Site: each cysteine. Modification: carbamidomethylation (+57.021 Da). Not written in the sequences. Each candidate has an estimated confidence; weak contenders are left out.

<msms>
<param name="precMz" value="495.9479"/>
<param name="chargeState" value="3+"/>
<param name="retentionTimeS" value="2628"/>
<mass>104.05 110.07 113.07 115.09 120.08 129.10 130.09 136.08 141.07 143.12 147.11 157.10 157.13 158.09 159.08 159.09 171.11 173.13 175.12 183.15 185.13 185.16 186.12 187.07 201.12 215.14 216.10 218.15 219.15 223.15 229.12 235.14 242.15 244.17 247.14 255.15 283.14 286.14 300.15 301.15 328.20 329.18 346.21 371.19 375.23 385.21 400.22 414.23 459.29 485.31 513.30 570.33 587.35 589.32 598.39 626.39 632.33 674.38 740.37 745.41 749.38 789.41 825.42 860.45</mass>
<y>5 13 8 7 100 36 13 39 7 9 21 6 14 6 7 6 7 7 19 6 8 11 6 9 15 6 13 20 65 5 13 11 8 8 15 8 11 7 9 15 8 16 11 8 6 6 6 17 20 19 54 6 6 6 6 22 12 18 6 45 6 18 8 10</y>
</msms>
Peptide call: KGDLVLADSQLQAK (prob. 99%)
Backbone bonds with an ion: 12 of 13
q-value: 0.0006
From protein: Uncharacterized protein (PANT1444_LOCUS19374, A0A7S0NE89)
Species: Phaeocystis antarctica
Cleavage: one end was not made by the enzyme
Residues whose order the peaks leave open: K1-G2
Explained peaks: 129.10 y1-H2O, 130.09 y1-NH3, 147.11 y1, 186.12 b2, 201.12 y2-NH3, 218.15 y2, 283.14 b3-H2O, 286.14 internal GDL, 300.15 internal LAD, 301.15 b3, 328.20 y3-H2O, 329.18 y3-NH3, 346.21 y3, 385.21 internal GDLV, 414.23 b4, 459.29 y4, 485.31 a5, 513.30 b5, 570.33 y5-NH3, 587.35 y5, 598.39 a6, 626.39 b6, 674.38 y6, 789.41 y7, 860.45 y8

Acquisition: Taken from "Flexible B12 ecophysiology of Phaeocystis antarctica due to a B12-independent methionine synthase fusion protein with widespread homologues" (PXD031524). Biological source: Phaeocystis antarctica. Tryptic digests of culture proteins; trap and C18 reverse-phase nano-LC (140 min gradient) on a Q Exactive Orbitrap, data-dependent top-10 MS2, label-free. Proteins were digested with trypsin. These spectra were measured on Q Exactive.